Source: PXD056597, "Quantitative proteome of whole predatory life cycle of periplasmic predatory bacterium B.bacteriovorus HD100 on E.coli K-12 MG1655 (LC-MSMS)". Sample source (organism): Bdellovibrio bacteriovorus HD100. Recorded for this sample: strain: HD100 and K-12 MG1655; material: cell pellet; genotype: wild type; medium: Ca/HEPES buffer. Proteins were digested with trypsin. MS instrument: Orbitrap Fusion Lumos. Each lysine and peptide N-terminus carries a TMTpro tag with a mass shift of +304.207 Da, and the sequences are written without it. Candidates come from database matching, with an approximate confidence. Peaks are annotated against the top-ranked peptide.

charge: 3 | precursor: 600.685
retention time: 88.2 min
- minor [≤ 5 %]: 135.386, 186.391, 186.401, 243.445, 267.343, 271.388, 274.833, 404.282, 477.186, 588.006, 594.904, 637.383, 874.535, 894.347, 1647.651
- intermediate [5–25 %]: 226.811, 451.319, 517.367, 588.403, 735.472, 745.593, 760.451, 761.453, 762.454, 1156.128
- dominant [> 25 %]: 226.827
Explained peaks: b1 at 404.282, y1 at 451.319, b2 at 517.367, b3 at 588.403, y3 at 637.383, b4 at 735.472
Top candidate: VLAFLDAEDAK, 0.99
PTMs: only the fixed ones; Formula: C70[13C]14H136N14[15N]4O24; Calculated mass: 1799.0326 Da; Backbone bonds with an ion: 6 of 10; Source protein: Small ribosomal subunit protein bS1 (rpsA, Q6MP05); Organism: Bdellovibrio bacteriovorus; Observed mass: 1799.033 Da